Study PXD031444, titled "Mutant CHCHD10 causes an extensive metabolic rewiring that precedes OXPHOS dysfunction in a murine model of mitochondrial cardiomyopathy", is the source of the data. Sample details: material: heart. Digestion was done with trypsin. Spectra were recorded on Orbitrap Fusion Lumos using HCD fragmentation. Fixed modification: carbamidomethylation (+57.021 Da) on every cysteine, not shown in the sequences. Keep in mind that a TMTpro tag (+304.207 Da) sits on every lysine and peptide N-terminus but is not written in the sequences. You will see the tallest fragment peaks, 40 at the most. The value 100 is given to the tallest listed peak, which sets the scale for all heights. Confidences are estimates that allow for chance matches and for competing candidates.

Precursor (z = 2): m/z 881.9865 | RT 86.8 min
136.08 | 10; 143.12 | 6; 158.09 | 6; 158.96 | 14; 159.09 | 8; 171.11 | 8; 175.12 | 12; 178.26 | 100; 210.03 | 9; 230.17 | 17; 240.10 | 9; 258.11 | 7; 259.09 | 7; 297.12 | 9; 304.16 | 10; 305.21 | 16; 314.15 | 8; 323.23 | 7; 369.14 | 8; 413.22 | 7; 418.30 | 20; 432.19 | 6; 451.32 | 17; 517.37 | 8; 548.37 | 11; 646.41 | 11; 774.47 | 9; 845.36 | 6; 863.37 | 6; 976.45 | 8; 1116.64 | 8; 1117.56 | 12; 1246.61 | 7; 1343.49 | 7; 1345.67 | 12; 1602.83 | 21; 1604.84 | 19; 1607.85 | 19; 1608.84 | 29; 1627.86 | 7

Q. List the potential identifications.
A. LVEQWVGLTEER
Confidence: high, 99%

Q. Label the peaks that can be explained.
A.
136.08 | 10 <?>; 143.12 | 6 <?>; 158.09 | 6 <y1-NH3>; 158.96 | 14 <?>; 159.09 | 8 <immonium W>; 171.11 | 8 <?>; 175.12 | 12 <y1>; 178.26 | 100 <?>; 210.03 | 9 <?>; 230.17 | 17 <?>; 240.10 | 9 <?>; 258.11 | 7 <?>; 259.09 | 7 <?>; 297.12 | 9 <?>; 304.16 | 10 <y2>; 305.21 | 16 <cleaved tag>; 314.15 | 8 <?>; 323.23 | 7 <?>; 369.14 | 8 <?>; 413.22 | 7 <?>; 418.30 | 20 <b1>; 432.19 | 6 <?>; 451.32 | 17 <?>; 517.37 | 8 <b2>; 548.37 | 11 <?>; 646.41 | 11 <b3>; 774.47 | 9 <b4>; 845.36 | 6 <?>; 863.37 | 6 <?>; 976.45 | 8 <?>; 1116.64 | 8 <b7>; 1117.56 | 12 <y9>; 1246.61 | 7 <y10>; 1343.49 | 7 <?>; 1345.67 | 12 <y11>; 1602.83 | 21 <?>; 1604.84 | 19 <?>; 1607.85 | 19 <?>; 1608.84 | 29 <?>; 1627.86 | 7 <?>

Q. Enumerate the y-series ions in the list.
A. y1, y2, y9, y10 and y11.

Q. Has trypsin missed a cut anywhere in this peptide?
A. Zero missed sites.